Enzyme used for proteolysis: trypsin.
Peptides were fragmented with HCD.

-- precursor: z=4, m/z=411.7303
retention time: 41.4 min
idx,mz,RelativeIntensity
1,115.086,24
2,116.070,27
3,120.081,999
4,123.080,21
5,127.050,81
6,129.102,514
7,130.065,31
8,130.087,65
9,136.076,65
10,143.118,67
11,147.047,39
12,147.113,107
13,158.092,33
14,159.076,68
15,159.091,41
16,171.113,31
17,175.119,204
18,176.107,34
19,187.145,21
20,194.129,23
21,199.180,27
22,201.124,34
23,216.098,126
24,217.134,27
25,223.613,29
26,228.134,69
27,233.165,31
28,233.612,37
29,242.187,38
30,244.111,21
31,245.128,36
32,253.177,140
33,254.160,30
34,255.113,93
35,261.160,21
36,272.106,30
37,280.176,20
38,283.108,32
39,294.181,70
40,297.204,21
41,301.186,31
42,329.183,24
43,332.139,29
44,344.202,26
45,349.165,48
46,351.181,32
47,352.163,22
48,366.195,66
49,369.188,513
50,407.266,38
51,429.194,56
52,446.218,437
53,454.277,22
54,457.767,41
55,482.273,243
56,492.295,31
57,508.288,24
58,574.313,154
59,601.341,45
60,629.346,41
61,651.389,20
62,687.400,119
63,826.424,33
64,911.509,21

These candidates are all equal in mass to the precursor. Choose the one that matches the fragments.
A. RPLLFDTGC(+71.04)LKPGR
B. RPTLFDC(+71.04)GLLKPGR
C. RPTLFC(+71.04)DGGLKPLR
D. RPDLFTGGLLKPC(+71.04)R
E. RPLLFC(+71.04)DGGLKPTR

D: RPDLFTGGLLKPC(+71.04)R.

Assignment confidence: probable
Annotation: 120.081 -> immonium F | 143.118 -> internal GL-CO | 158.092 -> y1-NH3 | 159.076 -> internal TG | 171.113 -> internal GL | 175.119 -> y1 | 216.098 -> internal TGG | 223.613 -> y3²⁺ | 228.134 -> internal GGL | 233.165 -> internal LF-CO | 242.187 -> internal LK | 244.111 -> internal PC(+71.04)-CO | 254.160 -> b2 | 261.160 -> internal LF | 272.106 -> internal PC(+71.04) | 329.183 -> internal TGGL | 332.139 -> y2-NH3 | 344.202 -> y5²⁺ | 349.165 -> y2 | 351.181 -> b3-H2O | 352.163 -> b3-NH3 | 369.188 -> b3 | 429.194 -> y3-NH3 | 446.218 -> y3 | 454.277 -> a4 | 457.767 -> y8²⁺ | 482.273 -> b4 | 508.288 -> y9²⁺ | 574.313 -> y4 | 629.346 -> b5 | 687.400 -> y5 | 826.424 -> b8-H2O